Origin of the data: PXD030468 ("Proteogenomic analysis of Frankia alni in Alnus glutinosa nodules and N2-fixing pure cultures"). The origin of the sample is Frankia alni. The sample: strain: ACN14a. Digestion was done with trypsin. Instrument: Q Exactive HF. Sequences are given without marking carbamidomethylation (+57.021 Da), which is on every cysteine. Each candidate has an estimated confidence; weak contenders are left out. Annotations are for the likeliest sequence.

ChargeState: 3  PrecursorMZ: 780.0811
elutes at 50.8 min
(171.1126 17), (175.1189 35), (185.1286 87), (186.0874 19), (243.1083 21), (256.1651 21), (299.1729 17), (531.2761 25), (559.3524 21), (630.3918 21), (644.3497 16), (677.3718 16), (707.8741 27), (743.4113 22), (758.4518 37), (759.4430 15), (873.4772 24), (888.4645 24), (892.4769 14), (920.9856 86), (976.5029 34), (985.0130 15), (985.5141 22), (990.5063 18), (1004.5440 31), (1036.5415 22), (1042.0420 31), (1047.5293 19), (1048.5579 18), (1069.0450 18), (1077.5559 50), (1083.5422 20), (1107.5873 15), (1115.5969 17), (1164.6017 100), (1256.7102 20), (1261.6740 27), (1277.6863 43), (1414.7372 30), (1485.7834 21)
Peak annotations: {"171.1126": "int LG", "175.1189": "y1", "185.1286": "b2", "186.0874": "int AN", "243.1083": "int NQ", "256.1651": "b3", "299.1729": "int LAN", "531.2761": "b11^2+", "559.3524": "y5", "630.3918": "y6", "707.8741": "y13^2+", "758.4518": "y7", "873.4772": "y8", "892.4769": "y17^2+", "920.9856": "y18^2+", "985.0130": "y19^2+", "985.5141": "y19^2+ isotope", "1036.5415": "y9", "1042.0420": "y20^2+", "1069.0450": "y21-17^2+", "1077.5559": "y21^2+", "1107.5873": "y10", "1164.6017": "y11", "1277.6863": "y12", "1414.7372": "y13", "1485.7834": "y14"}
Sequence: ALANQGNALAHLGAYDQATAVLR, 99%
Matched intensity: 74%; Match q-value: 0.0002; Protein: Tetratricopeptide repeat protein (FRAAL1827, Q0RPQ3); Protein's organism: Frankia alni; Order not shown by the fragments: A1-L2, N7-L9, T19-L22